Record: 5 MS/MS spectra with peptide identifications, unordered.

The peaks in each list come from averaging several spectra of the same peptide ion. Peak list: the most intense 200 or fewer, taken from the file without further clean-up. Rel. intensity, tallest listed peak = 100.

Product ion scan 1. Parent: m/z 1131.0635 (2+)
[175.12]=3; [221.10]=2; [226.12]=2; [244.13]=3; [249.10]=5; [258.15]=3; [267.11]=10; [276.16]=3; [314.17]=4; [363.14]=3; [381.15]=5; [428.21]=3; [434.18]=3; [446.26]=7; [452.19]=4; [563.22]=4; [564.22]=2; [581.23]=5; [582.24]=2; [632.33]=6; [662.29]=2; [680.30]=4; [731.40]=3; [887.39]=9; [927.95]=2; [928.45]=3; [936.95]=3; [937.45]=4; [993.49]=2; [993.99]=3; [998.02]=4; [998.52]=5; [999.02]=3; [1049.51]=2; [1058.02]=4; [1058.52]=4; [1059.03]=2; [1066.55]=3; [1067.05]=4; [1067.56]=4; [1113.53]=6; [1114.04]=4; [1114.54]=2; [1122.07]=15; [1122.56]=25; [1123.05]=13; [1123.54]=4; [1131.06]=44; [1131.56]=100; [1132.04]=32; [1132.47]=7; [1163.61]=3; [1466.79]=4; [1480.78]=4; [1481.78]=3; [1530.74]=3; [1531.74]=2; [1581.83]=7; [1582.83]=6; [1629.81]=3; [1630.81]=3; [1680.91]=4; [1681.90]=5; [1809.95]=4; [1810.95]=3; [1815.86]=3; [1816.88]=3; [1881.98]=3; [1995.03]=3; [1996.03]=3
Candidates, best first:
* EHNAEVTGFIRFEVGEGIEK, 0.99
Chemical formula: C100H153N27O33; Matched intensity: 82%; Protein match: Elongation factor Ts (tsf, P0A6P1); Species: Escherichia coli
Explained peaks:
249.10	b_2-H2O
258.15	y_2-H2O
267.11	b_2
276.16	y_2
363.14	b_3-H2O
381.15	b_3
434.18	b_4-H2O
446.26	y_4
452.19	b_4
563.22	b_5-H2O
564.22	b_5-H2O M+1
581.23	b_5
582.24	b_5 M+1
632.33	y_6
662.29	b_6-H2O
680.30	b_6
731.40	y_7
927.95	b_17-H2O^2
928.45	b_17-NH3^2
936.95	b_17^2
937.45	b_17^2 M+1
993.49	b_18^2
993.99	b_18^2 M+1
998.02	y_18^2
998.52	y_18^2 M+1
999.02	y_18^2 M+2
1058.02	b_19^2
1058.52	b_19^2 M+1
1059.03	b_19^2 M+2
1066.55	y_19^2
1067.05	y_19^2 M+1
1067.56	y_19^2 M+2
1122.07	parent-H2O^2
1122.56	parent-NH3^2
1123.05	parent-NH3^2 M+1
1123.54	parent-NH3^2 M+2
1131.06	parent^2
1131.56	parent^2 M+1
1163.61	y_10
1480.78	y_13
1481.78	y_13 M+1
1530.74	b_13
1531.74	b_13 M+1
1581.83	y_14
1582.83	y_14 M+1
1629.81	b_14
1630.81	b_14 M+1
1680.91	y_15
1681.90	y_15 M+1
1809.95	y_16
1810.95	y_16 M+1
1815.86	b_16
1816.88	b_16 M+1
1995.03	y_18
1996.03	y_18 M+1

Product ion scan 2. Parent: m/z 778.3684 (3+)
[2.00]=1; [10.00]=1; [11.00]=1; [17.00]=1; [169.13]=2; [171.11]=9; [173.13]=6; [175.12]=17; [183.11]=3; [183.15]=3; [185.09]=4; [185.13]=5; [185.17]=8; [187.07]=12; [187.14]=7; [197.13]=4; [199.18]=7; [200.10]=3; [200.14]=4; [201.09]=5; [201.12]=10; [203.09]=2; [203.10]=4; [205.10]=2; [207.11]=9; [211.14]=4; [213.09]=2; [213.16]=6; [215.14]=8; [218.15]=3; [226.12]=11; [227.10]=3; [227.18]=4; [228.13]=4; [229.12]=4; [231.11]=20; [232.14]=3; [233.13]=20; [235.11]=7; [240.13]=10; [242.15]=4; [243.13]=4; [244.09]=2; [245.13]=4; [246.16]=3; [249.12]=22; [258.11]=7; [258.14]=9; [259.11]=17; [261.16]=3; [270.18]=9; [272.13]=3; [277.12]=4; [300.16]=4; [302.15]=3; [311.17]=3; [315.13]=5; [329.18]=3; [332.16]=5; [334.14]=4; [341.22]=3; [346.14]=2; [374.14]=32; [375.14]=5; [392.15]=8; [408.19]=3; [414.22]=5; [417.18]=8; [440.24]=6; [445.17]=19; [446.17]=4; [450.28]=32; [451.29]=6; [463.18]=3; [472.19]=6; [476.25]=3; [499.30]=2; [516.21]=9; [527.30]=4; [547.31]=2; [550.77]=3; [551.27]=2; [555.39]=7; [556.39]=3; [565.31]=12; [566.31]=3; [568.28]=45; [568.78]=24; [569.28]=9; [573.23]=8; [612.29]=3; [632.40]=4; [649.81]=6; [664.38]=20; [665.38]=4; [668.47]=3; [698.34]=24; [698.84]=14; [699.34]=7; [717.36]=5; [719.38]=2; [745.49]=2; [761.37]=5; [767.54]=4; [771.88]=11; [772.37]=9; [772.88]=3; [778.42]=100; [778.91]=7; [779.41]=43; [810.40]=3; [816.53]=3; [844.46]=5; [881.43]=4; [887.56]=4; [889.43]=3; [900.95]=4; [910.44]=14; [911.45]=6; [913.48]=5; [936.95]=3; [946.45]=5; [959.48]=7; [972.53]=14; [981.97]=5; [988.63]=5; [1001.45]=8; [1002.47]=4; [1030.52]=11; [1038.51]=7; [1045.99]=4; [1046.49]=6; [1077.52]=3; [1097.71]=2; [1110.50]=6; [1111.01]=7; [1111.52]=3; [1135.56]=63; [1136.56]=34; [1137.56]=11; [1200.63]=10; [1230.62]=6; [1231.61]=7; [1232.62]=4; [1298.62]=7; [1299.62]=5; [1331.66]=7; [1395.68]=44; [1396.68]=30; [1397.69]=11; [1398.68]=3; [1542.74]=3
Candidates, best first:
* EFDAAGISFPYPQMDVN(deam)FKR, 0.99
Chemical formula: C107H153N25O32S; Matched intensity: 57%; Protein match: Small-conductance mechanosensitive channel (mscS, P0C0S1); Species: Escherichia coli
Explained peaks:
171.11	internal GI
173.13	internal IS-CO
175.12	y_1
183.11	internal IS-H2O
187.07	internal DA
200.10	internal AAG
201.12	internal IS
207.11	internal SF-CO
226.12	internal PQ
235.11	internal SF
240.13	internal GIS-H2O
242.15	internal AGI
245.13	internal FP
249.12	a_2
258.11	internal DAA
258.14	internal GIS
259.11	b_2-H2O
277.12	b_2
315.13	internal DAAG
329.18	internal AGIS
332.16	internal SFP
334.14	internal FDA
346.14	internal MDV
374.14	b_3-H2O
375.14	internal QMD
392.15	b_3
408.19	internal FPY
445.17	b_4-H2O
446.17	b_4-H2O M+1
450.28	y_3
451.29	y_3 M+1
463.18	b_4
472.19	internal PQMD
516.21	b_5-H2O
565.31	y_4
566.31	y_4 M+1
568.28	y_9^2
568.78	y_9^2 M+1
569.28	y_9^2 M+2
573.23	b_6-H2O
649.81	y_10^2
664.38	y_5
665.38	y_5 M+1
698.34	y_11^2
698.84	y_11^2 M+1
699.34	y_11^2 M+2
771.88	y_12^2
772.37	y_12^2 M+1
772.88	y_12^2 M+2
910.44	y_7
911.45	y_7 M+1
1038.51	y_8
1135.56	y_9
1136.56	y_9 M+1
1137.56	y_9 M+2
1298.62	y_10
1299.62	y_10 M+1
1395.68	y_11
1396.68	y_11 M+1
1397.69	y_11 M+2
1398.68	y_11 M+3
1542.74	y_12

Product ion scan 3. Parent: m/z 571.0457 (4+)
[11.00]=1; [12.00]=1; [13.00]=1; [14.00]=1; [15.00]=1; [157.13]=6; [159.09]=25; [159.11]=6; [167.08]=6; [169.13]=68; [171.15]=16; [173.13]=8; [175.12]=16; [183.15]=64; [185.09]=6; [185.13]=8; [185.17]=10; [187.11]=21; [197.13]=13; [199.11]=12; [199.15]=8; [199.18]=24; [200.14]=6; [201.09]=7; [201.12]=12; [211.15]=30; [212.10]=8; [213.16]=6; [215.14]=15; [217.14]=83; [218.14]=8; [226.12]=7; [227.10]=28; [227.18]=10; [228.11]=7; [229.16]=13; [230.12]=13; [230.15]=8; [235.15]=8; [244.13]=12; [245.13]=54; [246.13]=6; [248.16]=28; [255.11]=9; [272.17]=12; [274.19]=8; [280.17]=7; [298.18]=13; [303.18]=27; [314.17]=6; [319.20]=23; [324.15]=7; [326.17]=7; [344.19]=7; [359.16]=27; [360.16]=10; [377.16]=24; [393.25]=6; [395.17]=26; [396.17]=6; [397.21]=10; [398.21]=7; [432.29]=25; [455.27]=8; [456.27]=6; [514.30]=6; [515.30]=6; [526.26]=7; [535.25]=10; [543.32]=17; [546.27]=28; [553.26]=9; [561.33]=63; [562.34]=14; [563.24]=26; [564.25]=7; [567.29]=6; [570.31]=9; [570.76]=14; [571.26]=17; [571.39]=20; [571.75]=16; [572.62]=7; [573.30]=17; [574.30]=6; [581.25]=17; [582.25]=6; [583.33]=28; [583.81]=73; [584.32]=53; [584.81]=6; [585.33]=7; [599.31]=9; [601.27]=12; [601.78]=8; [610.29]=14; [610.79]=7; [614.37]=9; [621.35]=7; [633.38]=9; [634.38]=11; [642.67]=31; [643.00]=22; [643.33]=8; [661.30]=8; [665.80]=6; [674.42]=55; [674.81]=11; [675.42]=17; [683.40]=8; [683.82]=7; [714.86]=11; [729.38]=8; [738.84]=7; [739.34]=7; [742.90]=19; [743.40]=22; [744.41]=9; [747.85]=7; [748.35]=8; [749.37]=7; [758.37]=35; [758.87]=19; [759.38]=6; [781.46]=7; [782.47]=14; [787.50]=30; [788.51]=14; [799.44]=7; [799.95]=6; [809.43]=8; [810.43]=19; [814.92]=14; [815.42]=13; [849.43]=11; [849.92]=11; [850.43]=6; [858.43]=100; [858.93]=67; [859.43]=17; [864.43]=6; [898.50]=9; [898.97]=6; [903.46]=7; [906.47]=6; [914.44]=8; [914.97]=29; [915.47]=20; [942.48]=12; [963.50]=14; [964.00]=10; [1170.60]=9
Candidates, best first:
* EQHWPDKTGWTQLIELATK, 0.99
Chemical formula: C104H157N27O31; Matched intensity: 22%; Protein match: Isochorismate synthase MenF (menF, P38051); Species: Escherichia coli
Explained peaks:
159.09	imm(W)
230.12	a_2
230.15	y_2-H2O
248.16	y_2
314.17	internal ELA
319.20	y_3
377.16	b_3-H2O
395.17	b_3
396.17	b_3 M+1
432.29	y_4
543.32	y_5-H2O
553.26	a_4
561.33	y_5
562.34	y_5 M+1
563.24	b_4-H2O
564.25	b_4-H2O M+1
581.25	b_4
582.25	b_4 M+1
621.35	y_11-H2O^2
674.42	y_6
674.81	b_11-H2O^2
675.42	y_6 M+1
683.82	b_11^2
738.84	b_12-H2O^2
739.34	b_12-NH3^2
747.85	b_12^2
748.35	b_12^2 M+1
787.50	y_7
788.51	y_7 M+1

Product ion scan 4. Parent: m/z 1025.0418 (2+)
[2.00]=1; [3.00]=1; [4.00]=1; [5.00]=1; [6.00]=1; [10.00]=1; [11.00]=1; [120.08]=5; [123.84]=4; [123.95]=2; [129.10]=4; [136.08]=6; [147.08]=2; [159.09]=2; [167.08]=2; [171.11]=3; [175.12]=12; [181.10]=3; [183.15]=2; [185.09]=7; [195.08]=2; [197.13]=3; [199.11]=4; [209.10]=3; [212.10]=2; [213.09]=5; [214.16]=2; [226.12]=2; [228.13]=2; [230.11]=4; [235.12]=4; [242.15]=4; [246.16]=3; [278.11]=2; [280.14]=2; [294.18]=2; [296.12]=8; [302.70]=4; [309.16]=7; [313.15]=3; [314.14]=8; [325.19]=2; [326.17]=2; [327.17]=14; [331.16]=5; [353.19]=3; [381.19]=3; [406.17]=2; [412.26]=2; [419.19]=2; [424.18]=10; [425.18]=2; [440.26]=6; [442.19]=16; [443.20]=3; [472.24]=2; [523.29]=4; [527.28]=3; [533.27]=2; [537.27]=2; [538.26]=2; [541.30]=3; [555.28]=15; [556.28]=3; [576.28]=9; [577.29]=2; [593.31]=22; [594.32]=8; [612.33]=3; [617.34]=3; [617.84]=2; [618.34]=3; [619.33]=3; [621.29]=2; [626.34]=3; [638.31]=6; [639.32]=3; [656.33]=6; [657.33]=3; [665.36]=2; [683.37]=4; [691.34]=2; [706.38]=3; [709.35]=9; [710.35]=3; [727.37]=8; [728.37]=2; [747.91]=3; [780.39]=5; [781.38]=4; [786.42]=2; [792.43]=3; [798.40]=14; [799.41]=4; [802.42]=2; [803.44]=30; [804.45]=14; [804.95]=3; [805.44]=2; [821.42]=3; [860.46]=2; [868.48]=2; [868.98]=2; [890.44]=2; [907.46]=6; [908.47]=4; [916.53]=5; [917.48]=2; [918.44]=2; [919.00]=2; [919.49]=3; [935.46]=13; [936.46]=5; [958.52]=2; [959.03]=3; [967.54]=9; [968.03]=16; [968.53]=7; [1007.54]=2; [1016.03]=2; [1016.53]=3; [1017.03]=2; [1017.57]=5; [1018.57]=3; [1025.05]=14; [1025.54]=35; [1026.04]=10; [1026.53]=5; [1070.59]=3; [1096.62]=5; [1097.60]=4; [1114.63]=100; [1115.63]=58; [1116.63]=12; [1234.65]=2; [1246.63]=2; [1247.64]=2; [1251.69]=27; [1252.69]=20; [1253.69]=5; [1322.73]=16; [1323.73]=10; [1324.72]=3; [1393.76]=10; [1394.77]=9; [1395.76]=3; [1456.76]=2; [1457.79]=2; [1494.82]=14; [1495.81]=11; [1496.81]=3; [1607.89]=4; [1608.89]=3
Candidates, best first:
* DPTQLTAAHPTLPIPSYAR, 0.99
Chemical formula: C92H145N25O28; Matched intensity: 88%; Protein match: Endolytic peptidoglycan transglycosylase RlpA (rlpA, P10100); Species: Escherichia coli
Explained peaks:
136.08	imm(Y)
171.11	internal PT-CO
175.12	y_1
181.10	internal PT-H2O
185.09	a_2
195.08	b_2-H2O
199.11	internal PT
209.10	internal AH
212.10	internal TQ-H2O
213.09	b_2
214.16	internal QL-CO
230.11	internal TQ
235.12	internal HP
242.15	internal QL
246.16	y_2
280.14	internal AAH
296.12	b_3-H2O
309.16	internal PTQ-H2O
314.14	b_3
327.17	internal PTQ
381.19	internal TAAH
419.19	internal PSYA
424.18	b_4-H2O
440.26	internal PTQL
442.19	b_4
443.20	b_4 M+1
527.28	a_5
537.27	b_5-H2O
538.26	b_5-NH3
541.30	internal PTQLT
555.28	b_5
556.28	b_5 M+1
576.28	y_5-NH3
593.31	y_5
594.32	y_5 M+1
612.33	internal PTQLTA
617.34	y_11-H2O^2
617.84	y_11-H2O^2 M+1
618.34	y_11-H2O^2 M+2
626.34	y_11^2
638.31	b_6-H2O
639.32	b_6-H2O M+1
656.33	b_6
657.33	b_6 M+1
709.35	b_7-H2O
710.35	b_7-H2O M+1
727.37	b_7
728.37	b_7 M+1
747.91	y_14^2
780.39	b_8-H2O
781.38	b_8-NH3
786.42	y_7-NH3
798.40	b_8
799.41	b_8 M+1
803.44	y_7
804.45	y_7 M+1
805.44	y_7 M+2
868.48	y_16^2
868.98	y_16^2 M+1
907.46	a_9
908.47	a_9 M+1
916.53	y_8
918.44	b_9-NH3
919.00	y_17^2
919.49	y_17^2 M+1
935.46	b_9
936.46	b_9 M+1
958.52	y_18-H2O^2
959.03	y_18-NH3^2
967.54	y_18^2
968.03	y_18^2 M+1
968.53	y_18^2 M+2
1016.03	parent-H2O^2
1016.53	parent-NH3^2
1017.03	parent-NH3^2 M+1
1017.57	y_9
1018.57	y_9 M+1
1025.05	parent^2
1025.54	parent^2 M+1
1026.04	parent^2 M+2
1096.62	y_10-H2O
1097.60	y_10-NH3
1114.63	y_10
1115.63	y_10 M+1
1116.63	y_10 M+2
1234.65	y_11-NH3
1246.63	b_12
1247.64	b_12 M+1
1251.69	y_11
1252.69	y_11 M+1
1253.69	y_11 M+2
1322.73	y_12
1323.73	y_12 M+1
1324.72	y_12 M+2
1393.76	y_13
1394.77	y_13 M+1
1395.76	y_13 M+2
1456.76	b_14
1494.82	y_14
1495.81	y_14 M+1
1496.81	y_14 M+2
1607.89	y_15
1608.89	y_15 M+1

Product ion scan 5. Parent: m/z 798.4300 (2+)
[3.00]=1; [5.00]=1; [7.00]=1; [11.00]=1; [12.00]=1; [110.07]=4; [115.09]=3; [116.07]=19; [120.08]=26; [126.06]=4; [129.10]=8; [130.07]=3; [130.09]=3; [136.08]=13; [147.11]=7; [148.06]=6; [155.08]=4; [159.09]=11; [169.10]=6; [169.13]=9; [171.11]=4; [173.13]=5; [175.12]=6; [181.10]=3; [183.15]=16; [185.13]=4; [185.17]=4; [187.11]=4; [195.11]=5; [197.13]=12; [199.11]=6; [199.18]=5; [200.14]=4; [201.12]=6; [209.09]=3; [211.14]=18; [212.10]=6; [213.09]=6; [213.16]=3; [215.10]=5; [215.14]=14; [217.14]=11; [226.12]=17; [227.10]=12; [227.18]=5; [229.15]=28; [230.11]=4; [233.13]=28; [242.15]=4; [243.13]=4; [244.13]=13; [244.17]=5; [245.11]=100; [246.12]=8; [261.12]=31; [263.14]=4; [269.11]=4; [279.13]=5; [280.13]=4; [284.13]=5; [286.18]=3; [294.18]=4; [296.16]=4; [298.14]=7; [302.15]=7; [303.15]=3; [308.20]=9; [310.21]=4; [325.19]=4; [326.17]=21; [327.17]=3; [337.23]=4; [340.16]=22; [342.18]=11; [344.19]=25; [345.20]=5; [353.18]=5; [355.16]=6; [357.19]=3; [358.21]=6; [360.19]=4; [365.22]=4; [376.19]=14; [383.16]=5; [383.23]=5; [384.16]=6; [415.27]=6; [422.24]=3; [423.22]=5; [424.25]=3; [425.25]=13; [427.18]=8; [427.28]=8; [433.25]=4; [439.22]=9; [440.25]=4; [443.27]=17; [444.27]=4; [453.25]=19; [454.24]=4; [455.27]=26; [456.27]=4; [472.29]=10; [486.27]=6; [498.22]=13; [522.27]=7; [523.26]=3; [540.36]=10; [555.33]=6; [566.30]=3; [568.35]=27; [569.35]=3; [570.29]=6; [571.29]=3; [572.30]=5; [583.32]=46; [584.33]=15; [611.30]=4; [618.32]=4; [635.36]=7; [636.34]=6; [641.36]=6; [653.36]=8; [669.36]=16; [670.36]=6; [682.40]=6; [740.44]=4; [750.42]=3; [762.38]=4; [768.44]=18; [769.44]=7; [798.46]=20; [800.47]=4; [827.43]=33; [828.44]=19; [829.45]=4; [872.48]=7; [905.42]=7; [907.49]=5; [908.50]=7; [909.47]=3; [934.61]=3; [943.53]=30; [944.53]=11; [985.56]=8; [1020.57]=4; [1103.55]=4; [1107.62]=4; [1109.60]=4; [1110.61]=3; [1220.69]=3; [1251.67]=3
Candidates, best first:
* E(pyro)SVEAILGETLDLPK, 0.90
Chemical formula: C71H118N16O25; Matched intensity: 6%; Protein match: Threonine synthase (thrC, P00934); Species: Escherichia coli
Explained peaks:
129.10	y_1-H2O
130.09	y_1-NH3
147.11	y_1
244.17	y_2
280.13	b_3-H2O
298.14	b_3
427.18	b_4
498.22	b_5
611.30	b_6
641.36	y_12-NH3^2
872.48	y_8
985.56	y_9

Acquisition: Origin (species): Escherichia coli. Ions fragmented via HCD.